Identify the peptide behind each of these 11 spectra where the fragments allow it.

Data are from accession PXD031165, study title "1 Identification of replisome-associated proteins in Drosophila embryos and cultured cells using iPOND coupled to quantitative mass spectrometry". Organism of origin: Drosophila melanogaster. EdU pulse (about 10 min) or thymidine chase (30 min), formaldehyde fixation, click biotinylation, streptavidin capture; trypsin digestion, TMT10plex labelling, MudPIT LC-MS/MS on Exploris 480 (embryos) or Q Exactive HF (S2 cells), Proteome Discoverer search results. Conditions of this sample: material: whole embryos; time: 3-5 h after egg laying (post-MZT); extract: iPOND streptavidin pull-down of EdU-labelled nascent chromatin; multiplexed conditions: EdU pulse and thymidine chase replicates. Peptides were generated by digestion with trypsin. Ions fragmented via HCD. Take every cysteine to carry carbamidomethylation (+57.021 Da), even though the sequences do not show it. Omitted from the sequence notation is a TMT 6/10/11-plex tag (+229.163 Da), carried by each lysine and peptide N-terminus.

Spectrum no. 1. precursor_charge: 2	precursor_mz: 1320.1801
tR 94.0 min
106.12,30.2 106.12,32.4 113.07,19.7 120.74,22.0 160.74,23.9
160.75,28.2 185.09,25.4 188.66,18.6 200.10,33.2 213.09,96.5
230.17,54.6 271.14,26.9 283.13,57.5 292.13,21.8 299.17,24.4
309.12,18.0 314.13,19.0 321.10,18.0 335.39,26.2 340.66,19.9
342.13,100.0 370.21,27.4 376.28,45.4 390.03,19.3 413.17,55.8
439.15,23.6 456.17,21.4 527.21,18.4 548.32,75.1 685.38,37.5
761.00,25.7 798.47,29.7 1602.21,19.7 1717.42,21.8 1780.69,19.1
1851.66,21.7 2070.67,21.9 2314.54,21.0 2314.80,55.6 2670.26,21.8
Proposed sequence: unidentified

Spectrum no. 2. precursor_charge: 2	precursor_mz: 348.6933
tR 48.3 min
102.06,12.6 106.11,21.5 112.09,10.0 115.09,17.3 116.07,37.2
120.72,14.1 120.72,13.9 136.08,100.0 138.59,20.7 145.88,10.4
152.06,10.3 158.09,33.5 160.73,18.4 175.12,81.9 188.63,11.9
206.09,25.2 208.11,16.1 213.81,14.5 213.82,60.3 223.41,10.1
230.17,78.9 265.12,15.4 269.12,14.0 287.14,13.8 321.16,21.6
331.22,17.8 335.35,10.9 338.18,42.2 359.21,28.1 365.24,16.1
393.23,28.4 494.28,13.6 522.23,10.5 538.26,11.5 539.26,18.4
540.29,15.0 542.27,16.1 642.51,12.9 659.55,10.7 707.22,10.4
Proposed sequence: unidentified

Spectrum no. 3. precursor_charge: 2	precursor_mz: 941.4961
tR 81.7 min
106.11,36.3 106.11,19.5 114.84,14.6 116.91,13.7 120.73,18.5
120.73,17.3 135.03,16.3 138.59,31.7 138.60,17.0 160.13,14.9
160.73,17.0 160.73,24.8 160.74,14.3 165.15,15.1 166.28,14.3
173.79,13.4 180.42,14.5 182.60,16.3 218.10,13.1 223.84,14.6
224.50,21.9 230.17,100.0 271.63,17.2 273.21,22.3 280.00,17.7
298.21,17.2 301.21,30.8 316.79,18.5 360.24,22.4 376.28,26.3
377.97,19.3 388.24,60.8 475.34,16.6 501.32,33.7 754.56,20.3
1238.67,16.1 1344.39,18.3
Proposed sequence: ASLLFGDDDEDVK 60%
Annotated peaks:
230.17,whole tag
388.24,b2
501.32,b3
301.21,b1
376.28,y1
360.24,a2
273.21,a1
475.34,y2

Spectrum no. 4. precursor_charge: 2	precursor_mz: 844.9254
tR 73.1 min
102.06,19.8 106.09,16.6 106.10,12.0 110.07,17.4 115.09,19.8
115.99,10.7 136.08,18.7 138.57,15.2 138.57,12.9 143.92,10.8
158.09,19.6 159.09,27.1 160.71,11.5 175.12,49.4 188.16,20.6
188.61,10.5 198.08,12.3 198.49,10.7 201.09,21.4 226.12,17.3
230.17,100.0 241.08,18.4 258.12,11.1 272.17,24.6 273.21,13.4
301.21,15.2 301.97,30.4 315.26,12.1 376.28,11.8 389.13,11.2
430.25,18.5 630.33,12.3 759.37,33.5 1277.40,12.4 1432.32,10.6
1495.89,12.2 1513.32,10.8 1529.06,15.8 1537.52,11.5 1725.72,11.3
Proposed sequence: AEAEEWAQEQIR 80%
Annotated peaks:
230.17,whole tag
175.12,y1
759.37,b5
159.09,imm. W
102.06,imm. E
158.09,y1-NH3
430.25,b2
301.21,b1
273.21,a1
630.33,b4

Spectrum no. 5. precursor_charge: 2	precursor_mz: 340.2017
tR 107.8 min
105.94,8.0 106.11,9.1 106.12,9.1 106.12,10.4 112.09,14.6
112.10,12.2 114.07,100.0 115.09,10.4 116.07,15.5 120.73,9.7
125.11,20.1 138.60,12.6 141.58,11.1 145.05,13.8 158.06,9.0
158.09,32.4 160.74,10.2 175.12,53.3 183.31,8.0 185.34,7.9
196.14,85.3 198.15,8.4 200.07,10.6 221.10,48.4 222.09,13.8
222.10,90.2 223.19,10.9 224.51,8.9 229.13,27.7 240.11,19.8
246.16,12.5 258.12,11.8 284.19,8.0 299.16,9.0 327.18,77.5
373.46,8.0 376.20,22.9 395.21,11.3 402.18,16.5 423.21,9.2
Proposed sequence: unknown

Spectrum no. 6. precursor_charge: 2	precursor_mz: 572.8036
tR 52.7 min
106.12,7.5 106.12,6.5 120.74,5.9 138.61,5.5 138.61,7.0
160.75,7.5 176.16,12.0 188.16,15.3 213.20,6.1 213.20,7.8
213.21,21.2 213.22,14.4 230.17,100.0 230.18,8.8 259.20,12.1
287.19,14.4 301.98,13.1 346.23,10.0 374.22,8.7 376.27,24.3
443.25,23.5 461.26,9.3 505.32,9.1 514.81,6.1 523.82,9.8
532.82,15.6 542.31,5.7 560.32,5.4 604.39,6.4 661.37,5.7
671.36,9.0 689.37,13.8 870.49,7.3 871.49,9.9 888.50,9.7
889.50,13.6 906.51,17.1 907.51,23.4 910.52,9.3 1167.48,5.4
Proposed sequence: unknown

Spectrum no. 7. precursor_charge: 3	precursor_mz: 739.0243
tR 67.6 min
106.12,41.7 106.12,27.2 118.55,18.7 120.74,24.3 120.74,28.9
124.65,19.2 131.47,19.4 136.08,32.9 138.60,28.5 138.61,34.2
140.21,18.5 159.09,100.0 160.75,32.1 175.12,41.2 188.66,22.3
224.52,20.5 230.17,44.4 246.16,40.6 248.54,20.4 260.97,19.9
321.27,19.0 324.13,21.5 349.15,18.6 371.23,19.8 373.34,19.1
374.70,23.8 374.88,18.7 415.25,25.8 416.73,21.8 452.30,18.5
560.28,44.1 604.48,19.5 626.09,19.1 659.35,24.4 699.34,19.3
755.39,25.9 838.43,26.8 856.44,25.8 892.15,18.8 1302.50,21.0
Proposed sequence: not identified

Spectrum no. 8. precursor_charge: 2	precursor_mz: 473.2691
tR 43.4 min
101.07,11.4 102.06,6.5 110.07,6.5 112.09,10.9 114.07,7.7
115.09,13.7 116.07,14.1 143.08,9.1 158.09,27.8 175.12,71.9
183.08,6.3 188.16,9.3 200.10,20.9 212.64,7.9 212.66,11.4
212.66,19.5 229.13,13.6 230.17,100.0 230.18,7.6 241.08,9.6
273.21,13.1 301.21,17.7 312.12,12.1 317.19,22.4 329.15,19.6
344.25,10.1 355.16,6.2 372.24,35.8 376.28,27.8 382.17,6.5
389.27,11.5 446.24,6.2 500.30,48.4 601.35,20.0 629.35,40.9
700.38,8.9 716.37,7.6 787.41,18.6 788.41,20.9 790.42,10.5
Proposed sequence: AAQEAAR 90%
Precursor mass error: -0.6 ppm
Annotated peaks:
230.17,whole tag
175.12,y1
500.30,b3
629.35,b4
372.24,b2
158.09,y1-NH3
317.19,y3
200.10,int AQ
601.35,a4
329.15,int AQE
301.21,b1
115.09,int AA-CO
229.13,y2-NH3
273.21,a1
101.07,imm. Q
112.09,imm. R-NH3
344.25,a2
143.08,int AA
700.38,b5
102.06,imm. E
446.24,y4

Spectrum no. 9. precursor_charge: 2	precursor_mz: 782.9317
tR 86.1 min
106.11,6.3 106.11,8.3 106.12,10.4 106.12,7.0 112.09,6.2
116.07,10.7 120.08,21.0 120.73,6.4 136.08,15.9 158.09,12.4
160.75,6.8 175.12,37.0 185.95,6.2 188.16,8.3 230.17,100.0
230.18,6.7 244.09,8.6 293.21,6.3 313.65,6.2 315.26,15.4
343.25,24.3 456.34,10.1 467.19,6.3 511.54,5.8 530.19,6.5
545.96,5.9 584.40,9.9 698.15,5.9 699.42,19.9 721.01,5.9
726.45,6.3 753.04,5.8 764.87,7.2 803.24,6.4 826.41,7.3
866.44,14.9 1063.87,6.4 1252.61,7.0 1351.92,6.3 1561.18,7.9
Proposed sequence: LLQDFNSLTER 75%
Annotated peaks:
230.17,whole tag
175.12,y1
343.25,b1
120.08,imm. F
699.42,b4
315.26,a1
866.44,y7
158.09,y1-NH3
456.34,b2
584.40,b3
112.09,imm. R-NH3

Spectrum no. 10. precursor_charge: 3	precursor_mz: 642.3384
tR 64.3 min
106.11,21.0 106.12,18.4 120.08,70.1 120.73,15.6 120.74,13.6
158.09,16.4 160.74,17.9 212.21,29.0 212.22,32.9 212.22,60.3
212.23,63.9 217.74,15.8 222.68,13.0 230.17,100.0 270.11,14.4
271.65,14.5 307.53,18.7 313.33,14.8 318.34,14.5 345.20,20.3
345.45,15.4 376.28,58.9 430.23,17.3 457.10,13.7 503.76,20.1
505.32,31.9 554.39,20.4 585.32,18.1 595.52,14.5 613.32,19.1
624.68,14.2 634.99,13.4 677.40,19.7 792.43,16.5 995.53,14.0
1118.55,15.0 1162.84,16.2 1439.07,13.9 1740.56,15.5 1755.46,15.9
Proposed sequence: DREEQFVDATEK 85%
Precursor mass error: -0.5 ppm
Annotated peaks:
230.17,whole tag
120.08,imm. F
376.28,y1
505.32,y2
345.20,b1
677.40,y4
613.32,b3-NH3
792.43,y5

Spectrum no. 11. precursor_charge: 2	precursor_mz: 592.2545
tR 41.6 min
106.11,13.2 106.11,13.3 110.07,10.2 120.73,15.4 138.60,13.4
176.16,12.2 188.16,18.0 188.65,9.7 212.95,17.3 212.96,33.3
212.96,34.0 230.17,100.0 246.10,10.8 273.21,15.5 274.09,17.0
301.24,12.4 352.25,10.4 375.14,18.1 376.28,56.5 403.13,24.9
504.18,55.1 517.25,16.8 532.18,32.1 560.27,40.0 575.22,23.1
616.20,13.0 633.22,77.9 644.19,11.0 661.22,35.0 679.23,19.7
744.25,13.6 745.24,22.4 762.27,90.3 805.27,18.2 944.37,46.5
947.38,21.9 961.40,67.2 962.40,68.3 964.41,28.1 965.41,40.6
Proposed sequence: no peptide assigned